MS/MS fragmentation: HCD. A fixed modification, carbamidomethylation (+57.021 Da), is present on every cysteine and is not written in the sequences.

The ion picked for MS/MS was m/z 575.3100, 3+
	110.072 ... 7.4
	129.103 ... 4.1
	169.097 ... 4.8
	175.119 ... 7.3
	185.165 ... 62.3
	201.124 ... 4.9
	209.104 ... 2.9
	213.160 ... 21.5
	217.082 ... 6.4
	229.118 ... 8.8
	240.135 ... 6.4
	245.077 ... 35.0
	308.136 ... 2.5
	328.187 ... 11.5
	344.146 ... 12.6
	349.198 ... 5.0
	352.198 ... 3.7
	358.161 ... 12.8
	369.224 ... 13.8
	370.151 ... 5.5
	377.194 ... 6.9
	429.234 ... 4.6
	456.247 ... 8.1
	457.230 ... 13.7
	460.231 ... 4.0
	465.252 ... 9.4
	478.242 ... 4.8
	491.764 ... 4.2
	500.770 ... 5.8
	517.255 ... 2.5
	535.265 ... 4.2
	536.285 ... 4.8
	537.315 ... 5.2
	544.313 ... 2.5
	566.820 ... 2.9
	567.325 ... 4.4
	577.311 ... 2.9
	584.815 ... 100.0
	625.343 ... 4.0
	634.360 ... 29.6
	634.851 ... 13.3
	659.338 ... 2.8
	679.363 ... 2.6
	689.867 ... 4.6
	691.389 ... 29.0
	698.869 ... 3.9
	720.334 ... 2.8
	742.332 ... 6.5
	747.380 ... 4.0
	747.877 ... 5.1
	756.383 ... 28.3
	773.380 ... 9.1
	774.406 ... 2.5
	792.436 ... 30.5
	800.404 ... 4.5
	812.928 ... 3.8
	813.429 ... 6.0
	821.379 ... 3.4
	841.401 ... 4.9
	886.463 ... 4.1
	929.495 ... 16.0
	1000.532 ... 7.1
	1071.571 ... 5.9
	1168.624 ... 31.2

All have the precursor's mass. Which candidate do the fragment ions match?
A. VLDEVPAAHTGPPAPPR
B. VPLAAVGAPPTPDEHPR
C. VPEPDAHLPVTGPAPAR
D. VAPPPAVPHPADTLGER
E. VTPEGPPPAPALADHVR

Candidate A: VLDEVPAAHTGPPAPPR.

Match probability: 0.99
Matched peaks: 110.072 [immonium H], 169.097 [internal PA], 175.119 [y1], 185.165 [a2], 201.124 [internal LD-CO], 209.104 [internal AH], 213.160 [b2], 217.082 [internal DE-CO], 229.118 [internal LD], 240.135 [internal PAA], 245.077 [internal DE], 328.187 [b3], 344.146 [internal DEV], 352.198 [y3-NH3], 358.161 [internal LDE], 369.224 [y3], 377.194 [internal PAAH], 429.234 [a4], 456.247 [y9-H2O++], 457.230 [b4], 465.252 [y9++], 478.242 [internal PAAHT], 491.764 [y10-H2O++], 500.770 [y10++], 535.265 [internal PAAHTG], 536.285 [y11++], 537.315 [y5], 584.815 [y12++], 625.343 [y13-H2O++], 689.867 [y14-H2O++], 691.389 [y7], 698.869 [y14++], 747.380 [y15-H2O++], 747.877 [y15-NH3++], 756.383 [y15++], 792.436 [y8], 812.928 [y16++], 813.429 [y16++ M+1], 929.495 [y9], 1000.532 [y10], 1071.571 [y11], 1168.624 [y12]